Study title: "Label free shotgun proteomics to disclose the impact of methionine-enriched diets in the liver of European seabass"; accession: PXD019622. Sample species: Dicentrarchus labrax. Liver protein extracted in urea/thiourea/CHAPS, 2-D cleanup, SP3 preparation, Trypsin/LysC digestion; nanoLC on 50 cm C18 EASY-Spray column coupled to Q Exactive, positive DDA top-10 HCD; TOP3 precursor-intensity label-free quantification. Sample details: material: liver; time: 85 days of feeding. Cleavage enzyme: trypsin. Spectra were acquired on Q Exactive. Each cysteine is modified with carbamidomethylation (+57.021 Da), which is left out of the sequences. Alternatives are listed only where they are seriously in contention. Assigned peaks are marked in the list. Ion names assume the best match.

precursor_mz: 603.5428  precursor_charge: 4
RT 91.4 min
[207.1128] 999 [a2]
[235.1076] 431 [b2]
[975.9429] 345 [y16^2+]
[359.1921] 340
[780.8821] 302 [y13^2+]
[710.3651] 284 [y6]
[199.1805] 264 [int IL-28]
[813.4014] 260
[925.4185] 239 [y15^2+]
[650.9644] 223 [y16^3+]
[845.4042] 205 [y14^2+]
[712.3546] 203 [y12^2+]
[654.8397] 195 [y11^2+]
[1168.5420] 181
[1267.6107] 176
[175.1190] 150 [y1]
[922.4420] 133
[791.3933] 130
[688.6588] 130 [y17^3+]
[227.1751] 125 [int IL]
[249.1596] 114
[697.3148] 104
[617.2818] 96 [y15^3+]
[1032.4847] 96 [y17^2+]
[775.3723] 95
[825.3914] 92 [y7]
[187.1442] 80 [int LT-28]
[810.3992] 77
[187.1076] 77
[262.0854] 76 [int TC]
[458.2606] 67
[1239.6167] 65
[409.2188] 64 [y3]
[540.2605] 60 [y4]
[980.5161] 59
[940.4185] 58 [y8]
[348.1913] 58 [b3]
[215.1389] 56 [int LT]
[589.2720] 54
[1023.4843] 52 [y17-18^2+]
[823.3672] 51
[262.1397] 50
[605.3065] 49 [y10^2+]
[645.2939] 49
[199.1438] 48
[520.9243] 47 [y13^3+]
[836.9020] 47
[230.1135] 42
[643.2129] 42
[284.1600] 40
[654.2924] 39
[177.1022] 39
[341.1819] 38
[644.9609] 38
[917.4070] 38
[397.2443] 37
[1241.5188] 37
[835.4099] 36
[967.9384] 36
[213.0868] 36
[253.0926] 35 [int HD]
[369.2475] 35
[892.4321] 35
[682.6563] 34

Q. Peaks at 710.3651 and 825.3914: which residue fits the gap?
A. The match is aspartate (D): gap 115.0263, residue mass 115.0269.

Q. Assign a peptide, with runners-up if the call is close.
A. AYILTCEHDVLRDDGLMYAR
How sure: confident, 99%